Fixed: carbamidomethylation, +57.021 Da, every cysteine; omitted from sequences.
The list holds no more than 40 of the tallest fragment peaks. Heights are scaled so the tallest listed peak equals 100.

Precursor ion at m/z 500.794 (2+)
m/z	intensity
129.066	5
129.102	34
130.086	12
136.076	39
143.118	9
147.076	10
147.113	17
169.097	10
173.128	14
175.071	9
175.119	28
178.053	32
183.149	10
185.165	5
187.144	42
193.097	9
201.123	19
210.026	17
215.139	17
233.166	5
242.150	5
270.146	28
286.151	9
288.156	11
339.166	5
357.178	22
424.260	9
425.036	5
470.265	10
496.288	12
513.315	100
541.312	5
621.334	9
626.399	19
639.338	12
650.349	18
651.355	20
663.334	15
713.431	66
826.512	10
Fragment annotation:
m/z 175.119: y1
m/z 513.315: y4
m/z 626.399: y5
m/z 713.431: y6
m/z 826.512: y7
m/z 175.071: b2
m/z 288.156: b3
m/z 286.151: y2-NH3
m/z 496.288: y4-NH3
m/z 270.146: b3-H2O
m/z 357.178: b4-H2O
m/z 470.265: b5-H2O
m/z 147.076: a2
m/z 173.128: int. SI-CO
m/z 201.123: int. SI
m/z 242.150: int. LQ
Likeliest peptide: SSISIPLQR
Certainty: 99%
Other contenders: none in contention
PTMs: none; Molecular formula: C43H77N13O14; Calculated mass: 999.5713 Da; Intensity explained: 51%; Source protein: Ubiquitin-like domain-containing protein (DDB_G0283971, Q54QA5); Residues: 35-43; Organism: Dictyostelium discoideum; Measured neutral mass: 999.573 Da; Stretches of unproven order: P6-Q8

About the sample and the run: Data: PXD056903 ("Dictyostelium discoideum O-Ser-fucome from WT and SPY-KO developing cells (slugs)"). The specimen is from Dictyostelium discoideum. Experimental condition: strain: AX3; genotype: wild type; treatment: immunoprecipitation with anti-O-Ser-fucose antibody; extract: anti-FOS immunoprecipitate. Protein digestion was performed with trypsin. Spectra were acquired by HCD fragmentation; the instrument was Q Exactive Plus.